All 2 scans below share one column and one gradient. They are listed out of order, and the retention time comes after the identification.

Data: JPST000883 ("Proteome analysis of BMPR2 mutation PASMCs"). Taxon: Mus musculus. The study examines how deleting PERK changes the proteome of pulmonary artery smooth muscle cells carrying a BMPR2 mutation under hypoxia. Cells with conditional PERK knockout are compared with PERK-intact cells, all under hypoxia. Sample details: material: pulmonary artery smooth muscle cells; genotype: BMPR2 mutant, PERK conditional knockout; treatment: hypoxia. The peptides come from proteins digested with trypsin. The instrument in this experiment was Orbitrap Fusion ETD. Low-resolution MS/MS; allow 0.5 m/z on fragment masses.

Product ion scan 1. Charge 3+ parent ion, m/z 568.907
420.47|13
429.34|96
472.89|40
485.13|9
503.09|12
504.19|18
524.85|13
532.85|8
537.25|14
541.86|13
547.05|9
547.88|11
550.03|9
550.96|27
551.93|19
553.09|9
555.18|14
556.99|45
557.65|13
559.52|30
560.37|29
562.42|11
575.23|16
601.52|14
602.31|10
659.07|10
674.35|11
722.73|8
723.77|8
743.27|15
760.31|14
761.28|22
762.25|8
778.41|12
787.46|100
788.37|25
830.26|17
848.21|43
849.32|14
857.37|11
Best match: EEDEEESPGQAKDEL
Confidence: confident, 99%
Labelled peaks: y8^2 429.34, y9^2 472.89, b4-H2O 485.13, b4 503.09, y4 504.19, y10^2 537.25, b10-H2O^2 556.99, y5 575.23, b13^2 722.73, y13^2 723.77, y7-NH3 or b6-H2O 743.27, y7 760.31, b6 761.28, b6 M+1 762.25, b14^2 787.46, b7-H2O 830.26, b7 848.21, b7 M+1 849.32, y8 857.37
Eluted at 24.1 min

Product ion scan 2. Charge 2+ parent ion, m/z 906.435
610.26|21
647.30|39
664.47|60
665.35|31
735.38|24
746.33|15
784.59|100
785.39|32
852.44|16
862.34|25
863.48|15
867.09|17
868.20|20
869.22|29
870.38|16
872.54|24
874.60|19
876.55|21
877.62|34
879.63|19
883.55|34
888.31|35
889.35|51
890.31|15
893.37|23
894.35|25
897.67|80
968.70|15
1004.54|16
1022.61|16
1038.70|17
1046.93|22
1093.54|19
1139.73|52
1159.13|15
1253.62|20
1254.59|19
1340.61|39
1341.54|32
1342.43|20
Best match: EDVKSC[Carbamidomethyl]AEFVSGSQLR
Confidence: confident, 99%
Labelled peaks: y6 647.30, y7 746.33, y14^2 784.59, y8 893.37, precursor-H2O^2 897.67, y9-H2O 1004.54, y9 1022.61, y10 1093.54, y11 1253.62, y11 M+1 1254.59, y12 1340.61, y12 M+1 1341.54
Eluted at 35.3 min